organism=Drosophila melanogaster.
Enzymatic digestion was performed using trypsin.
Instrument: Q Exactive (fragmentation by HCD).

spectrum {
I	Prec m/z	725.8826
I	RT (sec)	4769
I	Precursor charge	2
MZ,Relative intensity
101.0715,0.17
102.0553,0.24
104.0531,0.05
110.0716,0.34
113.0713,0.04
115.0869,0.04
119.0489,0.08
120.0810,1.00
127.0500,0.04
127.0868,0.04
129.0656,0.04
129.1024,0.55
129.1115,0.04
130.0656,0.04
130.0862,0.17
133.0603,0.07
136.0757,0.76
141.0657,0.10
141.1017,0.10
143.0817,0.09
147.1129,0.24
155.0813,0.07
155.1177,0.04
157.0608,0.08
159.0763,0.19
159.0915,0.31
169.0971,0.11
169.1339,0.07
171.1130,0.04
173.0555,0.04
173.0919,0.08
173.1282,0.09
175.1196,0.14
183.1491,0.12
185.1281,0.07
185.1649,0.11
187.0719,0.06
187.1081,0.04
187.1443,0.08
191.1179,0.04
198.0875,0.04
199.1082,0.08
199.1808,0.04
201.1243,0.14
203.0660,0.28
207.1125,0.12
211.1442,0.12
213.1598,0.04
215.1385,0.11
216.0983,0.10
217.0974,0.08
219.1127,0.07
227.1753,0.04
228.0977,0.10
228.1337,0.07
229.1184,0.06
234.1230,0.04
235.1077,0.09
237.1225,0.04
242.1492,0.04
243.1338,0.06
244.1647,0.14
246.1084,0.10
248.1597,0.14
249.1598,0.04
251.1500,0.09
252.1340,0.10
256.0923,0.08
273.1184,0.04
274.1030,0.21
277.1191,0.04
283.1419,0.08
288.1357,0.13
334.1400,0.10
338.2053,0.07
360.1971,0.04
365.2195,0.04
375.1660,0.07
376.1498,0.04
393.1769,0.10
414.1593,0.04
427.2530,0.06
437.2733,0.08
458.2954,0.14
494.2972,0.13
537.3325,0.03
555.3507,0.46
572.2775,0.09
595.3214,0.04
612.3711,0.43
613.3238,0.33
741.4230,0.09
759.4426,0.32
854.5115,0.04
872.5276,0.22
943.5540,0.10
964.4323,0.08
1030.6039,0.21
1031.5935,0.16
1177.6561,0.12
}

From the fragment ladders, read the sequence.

The precursor sits at m/z 725.8826 with charge 2+, so the neutral mass is 1449.751 Da.

Stepping through the y ions from the C-terminus, beginning from water plus a proton (19.018):
y1 147.1129: +128.0951 = K
y2 248.1597: +101.0468 = T
y4 458.2954: +210.1357 = a mass that would fit L/I + P
y5 555.3507: +97.0553 = P
y6 612.3711: +57.0204 = G
y7 759.4426: +147.0715 = F
y8 872.5276: +113.0850 = L/I
y9 943.5540: +71.0264 = A
y10 1030.6039: +87.0499 = S
y11 1177.6561: +147.0522 = F
Step from the final y ion to the whole peptide (MH+): 273.10 = a mass that would fit S + W

b series | from N-terminus | start H+ (1.007):
b2 203.0660: +202.0587 = a mass that would fit A + M, or C + V, or D + S
b3 274.1030: +71.0370 = A

So far the sequence reads [gap 202.0587]AFSALFGP[gap 210.1357]TK, with masses in place of the unread parts. Any L could be I.

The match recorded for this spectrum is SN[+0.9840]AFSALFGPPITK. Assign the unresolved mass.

- SN[+0.9840]: calculated 202.059, observed 202.0587
- PI: calculated 210.137, observed 210.1357
Its calculated mass is 1449.750 Da, and the precursor gives 1449.751.

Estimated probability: 99%
Fragment assignments:
ion	m/z
Imm-F	120.0810
y1-H2O+	129.1024
y5+	555.3507
y6+	612.3711
y7+	759.4426
b2+	203.0660
y1+	147.1129
y8+	872.5276
y10+	1030.6039
b3+	274.1030
y1-NH3+	130.0862
y4+	458.2954
y2+	248.1597
y11+	1177.6561
N[+0.9840]AF internal	334.1400
y9+	943.5540
GPP internal	252.1340
a3+	246.1084
y7-H2O+	741.4230
b3-H2O+	256.0923
GPPI internal	365.2195
y8-H2O+	854.5115
y5-H2O+	537.3325